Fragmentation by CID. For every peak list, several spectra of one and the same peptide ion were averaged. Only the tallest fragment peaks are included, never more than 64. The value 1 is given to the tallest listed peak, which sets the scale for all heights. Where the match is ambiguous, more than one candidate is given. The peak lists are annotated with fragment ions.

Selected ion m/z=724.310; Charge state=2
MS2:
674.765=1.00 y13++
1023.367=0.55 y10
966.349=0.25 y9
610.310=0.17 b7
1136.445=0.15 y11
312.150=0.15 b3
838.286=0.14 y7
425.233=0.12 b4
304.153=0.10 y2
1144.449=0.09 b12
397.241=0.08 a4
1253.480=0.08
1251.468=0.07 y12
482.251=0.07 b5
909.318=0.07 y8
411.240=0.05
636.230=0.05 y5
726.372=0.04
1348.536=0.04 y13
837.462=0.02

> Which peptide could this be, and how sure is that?
VPDLGGADSC(cam)GDER
Reliability: near certain

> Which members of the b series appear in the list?
b3, b4, b5, b7 and b12.

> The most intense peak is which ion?
At m/z 674.765 the ion is y13++, which denotes the last 13 residues (PDLGGADSCGDER), charge 2+.

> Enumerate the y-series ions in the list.
y2, y5, y7, y8, y9, y10, y11, y12 and y13.

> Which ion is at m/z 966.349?
m/z 966.349, ion y9, the last 9 residues (GADSCGDER), charge 1+.